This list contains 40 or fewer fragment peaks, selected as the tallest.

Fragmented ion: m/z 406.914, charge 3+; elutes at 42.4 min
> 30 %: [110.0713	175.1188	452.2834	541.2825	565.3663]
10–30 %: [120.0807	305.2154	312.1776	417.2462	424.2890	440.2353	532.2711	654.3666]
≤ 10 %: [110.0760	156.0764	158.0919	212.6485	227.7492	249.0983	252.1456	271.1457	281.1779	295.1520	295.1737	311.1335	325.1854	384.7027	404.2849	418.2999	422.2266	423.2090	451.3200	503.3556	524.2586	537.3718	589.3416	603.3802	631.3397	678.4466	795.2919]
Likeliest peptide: (tmtpro)-FLLTQHR (prob. 99%)
Molecular formula: C50[13C]7H92N14[15N]2O13
Calculated mass: 1217.7205 Da
Share of listed intensity explained: 79%
Cleavages seen: 6 of 6
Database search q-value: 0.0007
Organism: Homo sapiens
Measured neutral mass: 1217.720 Da
Residues whose order the peaks leave open: none
Peaks accounted for:
* 175.1188 = y1
* 312.1776 = y2
* 440.2353 = y3
* 541.2825 = y4
* 271.1457 = y4²⁺
* 654.3666 = y5
* 452.2834 = b1
* 565.3663 = b2
* 678.4466 = b3
* 158.0919 = y1-NH3
* 295.1520 = y2-NH3
* 422.2266 = y3-H2O
* 423.2090 = y3-NH3
* 524.2586 = y4-NH3
* 424.2890 = a1
* 537.3718 = a2
* 110.0713 = imm. H
* 120.0807 = imm. F
* 305.2154 = whole tag

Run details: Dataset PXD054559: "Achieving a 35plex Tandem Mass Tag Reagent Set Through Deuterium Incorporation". The sample derives from Homo sapiens. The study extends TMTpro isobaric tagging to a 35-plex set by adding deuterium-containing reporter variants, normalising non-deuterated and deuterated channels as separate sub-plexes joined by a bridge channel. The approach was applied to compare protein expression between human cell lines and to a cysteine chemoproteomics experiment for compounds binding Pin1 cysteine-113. Conditions of this sample: material: cells. Enzyme used for proteolysis: trypsin. Fragmentation used: HCD.